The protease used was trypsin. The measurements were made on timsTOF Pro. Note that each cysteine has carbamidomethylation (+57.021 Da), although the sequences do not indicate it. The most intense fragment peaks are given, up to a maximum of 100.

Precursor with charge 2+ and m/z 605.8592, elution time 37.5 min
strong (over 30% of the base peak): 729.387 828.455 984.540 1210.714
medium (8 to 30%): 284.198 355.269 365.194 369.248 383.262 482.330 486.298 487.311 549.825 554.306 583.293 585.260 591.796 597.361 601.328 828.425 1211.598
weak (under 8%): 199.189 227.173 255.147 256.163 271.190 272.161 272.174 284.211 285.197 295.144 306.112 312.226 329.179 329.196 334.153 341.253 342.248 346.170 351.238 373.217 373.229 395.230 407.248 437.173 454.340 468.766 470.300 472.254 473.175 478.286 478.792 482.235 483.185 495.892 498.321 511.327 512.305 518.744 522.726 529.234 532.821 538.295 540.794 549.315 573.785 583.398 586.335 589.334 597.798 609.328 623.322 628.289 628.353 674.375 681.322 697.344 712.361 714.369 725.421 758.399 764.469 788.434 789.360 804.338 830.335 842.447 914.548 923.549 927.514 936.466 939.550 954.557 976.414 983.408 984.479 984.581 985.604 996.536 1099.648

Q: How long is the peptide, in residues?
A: The peptide is 11 residues long.

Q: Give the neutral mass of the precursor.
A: Result 1209.704 Da; calc: (m/z − 1.00728) × 2.

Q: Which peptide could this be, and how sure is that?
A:
  LIGVVQDITPR 99%

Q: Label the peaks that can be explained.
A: y7 (828.455) | y9 (984.540) | y6 (729.387) | parent (1210.714) | y5 (601.328) | a4 (355.269) | b3 (284.198) | internal IGVV (369.248) | b4 (383.262) | y6 2+ (365.194) | b5 (482.330) | y4 (486.298) | y6-NH3 (712.361) | y10-NH3 2+ (540.794) | y10 2+ (549.315) | y3 (373.217) | y8 (927.514) | internal GVV (256.163) | b2 (227.173) | b7 (725.421) | b9 (939.550) | y2 (272.174) | y2-NH3 (255.147)

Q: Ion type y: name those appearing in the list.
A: y2, y3, y4, y5, y6, y7, y8, y9 and y10.

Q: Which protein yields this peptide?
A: histidine kinase (CCNA_03675, A0A0H3CCT3), residues 259 to 269.

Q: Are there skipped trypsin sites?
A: No missed sites.